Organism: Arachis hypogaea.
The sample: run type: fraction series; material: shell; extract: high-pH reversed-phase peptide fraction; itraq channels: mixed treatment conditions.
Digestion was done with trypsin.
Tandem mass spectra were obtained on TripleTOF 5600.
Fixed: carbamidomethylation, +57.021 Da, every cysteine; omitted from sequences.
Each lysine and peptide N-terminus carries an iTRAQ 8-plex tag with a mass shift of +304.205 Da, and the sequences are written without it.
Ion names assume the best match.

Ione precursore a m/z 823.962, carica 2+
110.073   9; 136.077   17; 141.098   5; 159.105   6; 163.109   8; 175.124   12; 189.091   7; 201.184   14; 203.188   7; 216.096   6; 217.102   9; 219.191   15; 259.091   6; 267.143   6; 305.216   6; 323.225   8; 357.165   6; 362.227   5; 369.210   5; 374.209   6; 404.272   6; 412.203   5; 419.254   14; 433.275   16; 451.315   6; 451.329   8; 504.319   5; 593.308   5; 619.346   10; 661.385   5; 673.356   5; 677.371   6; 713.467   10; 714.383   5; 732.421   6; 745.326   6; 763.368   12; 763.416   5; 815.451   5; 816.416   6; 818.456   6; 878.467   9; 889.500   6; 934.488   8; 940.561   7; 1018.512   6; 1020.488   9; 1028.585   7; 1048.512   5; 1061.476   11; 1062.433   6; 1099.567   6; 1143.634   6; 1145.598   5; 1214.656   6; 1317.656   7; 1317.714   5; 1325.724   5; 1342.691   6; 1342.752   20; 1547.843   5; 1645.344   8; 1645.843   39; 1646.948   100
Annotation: 374.209 y3 | 713.467 y6 | 1143.634 y10 | 1214.656 y11 | 433.275 b1 | 619.346 b3 | 732.421 b4 | 934.488 b6 | 815.451 p-NH3^2+ | 1646.948 p
Peptide: QADLSDLLLQAR 90%
PTMs: only the fixed ones
Share of listed intensity explained: 29%
Backbone bonds with an ion: 6 of 11
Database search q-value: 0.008